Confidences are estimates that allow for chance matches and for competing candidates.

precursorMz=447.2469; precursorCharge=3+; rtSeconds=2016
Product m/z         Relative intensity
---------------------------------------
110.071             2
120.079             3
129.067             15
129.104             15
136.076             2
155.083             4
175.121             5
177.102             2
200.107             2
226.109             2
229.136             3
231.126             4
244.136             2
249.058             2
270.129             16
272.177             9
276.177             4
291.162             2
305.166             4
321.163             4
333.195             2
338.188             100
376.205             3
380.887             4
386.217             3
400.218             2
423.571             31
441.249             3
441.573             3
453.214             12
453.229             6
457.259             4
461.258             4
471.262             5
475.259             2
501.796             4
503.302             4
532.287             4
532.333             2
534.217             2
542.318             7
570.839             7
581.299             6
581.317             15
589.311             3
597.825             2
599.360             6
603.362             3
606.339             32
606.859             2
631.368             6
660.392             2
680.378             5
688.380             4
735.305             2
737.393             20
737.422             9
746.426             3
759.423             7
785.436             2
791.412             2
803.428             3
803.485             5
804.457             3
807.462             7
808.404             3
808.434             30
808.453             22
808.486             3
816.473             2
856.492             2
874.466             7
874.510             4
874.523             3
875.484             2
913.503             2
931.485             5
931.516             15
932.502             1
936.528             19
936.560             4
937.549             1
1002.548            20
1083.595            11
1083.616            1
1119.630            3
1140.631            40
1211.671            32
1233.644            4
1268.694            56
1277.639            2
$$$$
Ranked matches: {"AGAGFKAGVKDYR": 0.99}
Elemental formula: C60H94N18O17
Calculated monoisotopic mass: 1338.7044 Da
Backbone bonds with an ion: 12 of 12
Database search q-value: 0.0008
Protein's organism: Chlamydomonas reinhardtii
Observed mass: 1338.719 Da
Order not fixed by the main ion series: none
Fragment assignments:
- y2, 338.188
- y12, 1268.694
- y10, 1140.631
- y11^2, 606.339
- y11, 1211.671
- y7, 808.434
- b11, 1002.548
- y6, 737.393
- y8, 936.528
- b2, 129.067
- y3, 453.214
- y9, 1083.595
- b9, 759.423
- y4, 581.299
- y1, 175.121
- y5, 680.378
- b6, 532.287
- y2-NH3, 321.163
- p-NH3^3, 441.573
- p-H2O^3, 441.249
- immonium F, 120.079
- immonium Y, 136.076
- b3, 200.107
- internal GFK, 333.195
- y11-NH3^2, 597.825
- y7-NH3, 791.412
- y4^2, 291.162

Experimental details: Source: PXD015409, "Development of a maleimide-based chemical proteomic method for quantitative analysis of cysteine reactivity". The sample originates from Chlamydomonas reinhardtii. Recorded for this sample: strain: CC-2895 6145c mt-; genotype: wild type; material: cells; medium: Tris-acetate-phosphate (TAP); time: mid-log phase; treatment: N-propargylmaleimide labelling. Proteins were cut into peptides with trypsin. For these measurements the instrument was TripleTOF 5600.